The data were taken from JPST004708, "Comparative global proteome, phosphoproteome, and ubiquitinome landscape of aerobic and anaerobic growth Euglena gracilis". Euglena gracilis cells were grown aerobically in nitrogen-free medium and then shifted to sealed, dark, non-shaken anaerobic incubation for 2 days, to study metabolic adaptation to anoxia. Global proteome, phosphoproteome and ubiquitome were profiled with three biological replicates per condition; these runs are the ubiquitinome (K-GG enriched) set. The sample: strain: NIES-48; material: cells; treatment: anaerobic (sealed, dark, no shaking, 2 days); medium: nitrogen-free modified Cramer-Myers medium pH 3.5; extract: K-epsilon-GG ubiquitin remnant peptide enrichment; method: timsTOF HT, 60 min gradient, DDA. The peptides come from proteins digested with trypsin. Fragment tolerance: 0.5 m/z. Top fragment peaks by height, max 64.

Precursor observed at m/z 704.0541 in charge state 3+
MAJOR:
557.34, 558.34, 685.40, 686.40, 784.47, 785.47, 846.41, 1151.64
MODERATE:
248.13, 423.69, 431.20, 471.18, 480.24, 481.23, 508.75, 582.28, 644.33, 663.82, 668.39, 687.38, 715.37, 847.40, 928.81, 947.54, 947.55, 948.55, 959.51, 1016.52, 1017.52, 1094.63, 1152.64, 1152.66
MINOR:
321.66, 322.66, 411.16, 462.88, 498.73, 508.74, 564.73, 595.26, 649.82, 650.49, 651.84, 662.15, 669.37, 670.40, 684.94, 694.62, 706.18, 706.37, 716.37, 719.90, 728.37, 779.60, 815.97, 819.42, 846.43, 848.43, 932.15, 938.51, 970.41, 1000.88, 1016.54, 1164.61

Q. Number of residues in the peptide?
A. 19 residues in total.

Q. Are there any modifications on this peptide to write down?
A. Yes. What should be reported: oxidation on M5.

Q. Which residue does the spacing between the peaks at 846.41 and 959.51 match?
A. The gap comes to 113.10. The residue that fits is leucine or isoleucine (L/I), residue mass 113.08.

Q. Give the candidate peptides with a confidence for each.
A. GRLAM(ox)VAMLGFYVQPLVTK - 98%

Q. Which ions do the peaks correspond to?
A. 248.13: y2; 423.69: b8^2; 480.24: b9^2; 508.75: b10^2; 557.34: y5; 558.34: y5 iso1; 582.28: b11^2; 644.33: b6; 663.82: b12^2; 668.39: y6-NH3; 685.40: y6; 715.37: b7; 716.37: b7 iso1; 784.47: y7; 785.47: y7 iso1; 846.41: b8; 932.15: b17^2; 947.54: y8; 959.51: b9; 1016.52: b10; 1094.63: y9; 1151.64: y10; 1152.64: y10 iso1

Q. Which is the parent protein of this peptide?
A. Light harvesting chlorophyll a /b binding protein of PSII (LHCPII, Q39725), residues 305 to 323 (shared; other genes: 3).

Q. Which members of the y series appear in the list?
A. y2, y5, y6, y7, y8, y9 and y10.